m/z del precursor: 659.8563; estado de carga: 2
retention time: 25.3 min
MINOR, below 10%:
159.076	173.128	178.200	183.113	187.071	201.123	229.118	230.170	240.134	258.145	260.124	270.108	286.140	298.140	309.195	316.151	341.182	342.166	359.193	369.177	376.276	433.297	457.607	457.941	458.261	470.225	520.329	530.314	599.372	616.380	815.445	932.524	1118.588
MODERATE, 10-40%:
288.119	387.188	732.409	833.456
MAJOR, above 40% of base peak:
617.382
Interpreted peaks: [(376.28, "y1"), (433.30, "y2"), (520.33, "y3"), (617.38, "y4"), (732.41, "y5"), (833.46, "y6"), (932.52, "y7"), (1118.59, "y9"), (201.12, "b2"), (258.15, "b3"), (387.19, "b4"), (599.37, "y4-H2O"), (815.45, "y6-H2O"), (183.11, "b2-H2O"), (240.13, "b3-H2O"), (369.18, "b4-H2O"), (173.13, "a2"), (359.19, "a4"), (159.08, "int. TG"), (187.07, "int. GE"), (229.12, "int. EV"), (270.11, "int. TGE-H2O"), (286.14, "int. GEV"), (288.12, "int. TGE"), (298.14, "int. VTD-H2O"), (316.15, "int. VTD"), (230.17, "intact tag")]
Best candidate: VTGEVTDPSGK[TMT6plex] - confident, 99%
Chemical formula: C53[13C]4H96N13[15N]O21; Precursor mass error: +0.1 ppm; Cleavages seen: 9 of 10; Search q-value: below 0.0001; Protein: Oxysterol-binding protein 1 (Osbp, Q3B7Z2); Protein positions: 625-635; Species: Mus musculus; Measured neutral mass: 1317.698 Da; Residues whose order the peaks leave open: V1-T2

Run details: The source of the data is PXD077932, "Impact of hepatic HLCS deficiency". Sample origin: Mus musculus. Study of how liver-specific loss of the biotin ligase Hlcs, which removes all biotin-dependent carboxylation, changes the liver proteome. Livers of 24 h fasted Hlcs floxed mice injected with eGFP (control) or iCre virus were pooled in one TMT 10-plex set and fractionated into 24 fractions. Recorded for this sample: run type: fraction series; material: liver; genotype: Hlcs floxed; time: 24 h fasted; tmt mix: eGFP-injected control and iCre-injected Hlcs liver knockout; fraction: 3. Cleaved with trypsin. Data were collected with HCD fragmentation on Orbitrap Fusion Lumos.